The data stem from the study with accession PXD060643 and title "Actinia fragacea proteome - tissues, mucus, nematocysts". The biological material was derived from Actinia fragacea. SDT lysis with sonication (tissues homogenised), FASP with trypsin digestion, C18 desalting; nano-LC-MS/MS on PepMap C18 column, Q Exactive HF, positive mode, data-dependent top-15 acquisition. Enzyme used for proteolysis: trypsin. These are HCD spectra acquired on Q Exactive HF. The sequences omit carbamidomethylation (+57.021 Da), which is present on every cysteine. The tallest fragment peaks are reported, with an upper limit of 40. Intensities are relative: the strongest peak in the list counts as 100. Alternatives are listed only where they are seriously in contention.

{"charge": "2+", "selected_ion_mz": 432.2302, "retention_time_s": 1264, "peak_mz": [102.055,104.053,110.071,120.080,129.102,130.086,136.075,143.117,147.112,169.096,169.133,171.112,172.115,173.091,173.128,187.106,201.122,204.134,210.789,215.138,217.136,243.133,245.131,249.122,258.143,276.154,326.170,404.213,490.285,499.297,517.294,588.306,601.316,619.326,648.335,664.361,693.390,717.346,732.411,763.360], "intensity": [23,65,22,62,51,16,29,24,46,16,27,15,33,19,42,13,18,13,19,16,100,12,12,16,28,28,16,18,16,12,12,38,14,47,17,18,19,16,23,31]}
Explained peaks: 147.112 (y1) | 276.154 (y2) | 490.285 (y4) | 619.326 (y5) | 732.411 (y6) | 245.131 (b2) | 588.306 (b5) | 717.346 (b6) | 129.102 (y1-H2O) | 130.086 (y1-NH3) | 258.143 (y2-H2O) | 601.316 (y5-H2O) | 217.136 (a2) | 215.138 (int. TI) | 243.133 (int. IE) | 102.055 (imm E) | 104.053 (imm M)
Peptide call: MIETIEK (confident)
Monoisotopic mass: 862.4470 Da | Bonds covered: 5 of 6 | From protein: ATP synthase F1 subunit epsilon (LOC116298165, A0A6P8I3I4) | Specificity: one end was not made by the enzyme